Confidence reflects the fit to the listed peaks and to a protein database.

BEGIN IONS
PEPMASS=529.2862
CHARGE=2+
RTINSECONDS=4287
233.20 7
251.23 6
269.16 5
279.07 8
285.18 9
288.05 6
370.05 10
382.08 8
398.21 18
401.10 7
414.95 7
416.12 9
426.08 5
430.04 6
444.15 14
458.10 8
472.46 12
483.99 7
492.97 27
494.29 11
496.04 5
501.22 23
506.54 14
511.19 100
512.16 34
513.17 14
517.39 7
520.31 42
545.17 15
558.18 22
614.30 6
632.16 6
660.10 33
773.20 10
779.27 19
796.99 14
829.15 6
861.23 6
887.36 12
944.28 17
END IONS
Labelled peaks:
269.16,y2
285.18,b3
382.08,y3
398.21,b4
444.15,y7(2+)
496.04,b5-17
520.31,parent-18(2+)
545.17,y4
660.10,y5
773.20,y6
887.36,y7
944.28,y8
Best candidate: IGNLDYLLH (0.99)
Formula: C49H76N12O14
Share of listed intensity explained: 32%
Bond coverage: 7 of 8
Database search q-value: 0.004
Measured neutral mass: 1056.558 Da
Peptide ends: one end was not made by the enzyme
Order taken from the database: L8-H9

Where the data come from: Digestion enzyme: trypsin. The peptide ions were fragmented by CID; the mass spectrometer was Orbitrap Fusion Lumos. Low-resolution MS/MS; allow 0.5 m/z on fragment masses.